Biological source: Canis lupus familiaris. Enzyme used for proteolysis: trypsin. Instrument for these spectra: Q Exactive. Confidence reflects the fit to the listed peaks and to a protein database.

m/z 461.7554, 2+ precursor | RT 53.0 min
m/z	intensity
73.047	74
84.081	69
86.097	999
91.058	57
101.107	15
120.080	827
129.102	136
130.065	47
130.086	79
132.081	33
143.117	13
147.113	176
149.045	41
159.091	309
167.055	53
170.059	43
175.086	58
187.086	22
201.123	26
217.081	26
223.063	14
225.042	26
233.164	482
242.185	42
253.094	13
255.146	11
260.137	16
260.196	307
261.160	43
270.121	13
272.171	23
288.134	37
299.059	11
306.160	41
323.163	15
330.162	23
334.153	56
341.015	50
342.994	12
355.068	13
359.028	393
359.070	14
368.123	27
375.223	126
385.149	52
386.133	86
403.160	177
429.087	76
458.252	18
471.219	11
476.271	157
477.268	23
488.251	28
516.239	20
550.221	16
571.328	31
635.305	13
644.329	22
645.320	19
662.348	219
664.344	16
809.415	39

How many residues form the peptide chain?
Residue count: 7.

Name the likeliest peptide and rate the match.
LFWTDLK
Match confidence: 99%

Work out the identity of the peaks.
84.081 is imm. K-17; 86.097 is imm. L/I; 101.107 is imm. K; 120.080 is imm. F; 129.102 is y1-18; 130.086 is y1-17; 147.113 is y1; 159.091 is imm. W; 217.081 is TD internal; 233.164 is a2; 242.185 is y2-18; 260.137 is WT-28 internal; 260.196 is y2; 261.160 is b2; 270.121 is WT-18 internal; 288.134 is WT internal; 306.160 is FW-28 internal; 323.163 is y5-17^2; 330.162 is TDL internal; 334.153 is FW internal; 375.223 is y3; 385.149 is WTD-18 internal; 403.160 is WTD internal; 476.271 is y4; 645.320 is y5-17; 662.348 is y5; 809.415 is y6

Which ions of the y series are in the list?
y1, y2, y3, y4, y5 and y6.

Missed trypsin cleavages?
No.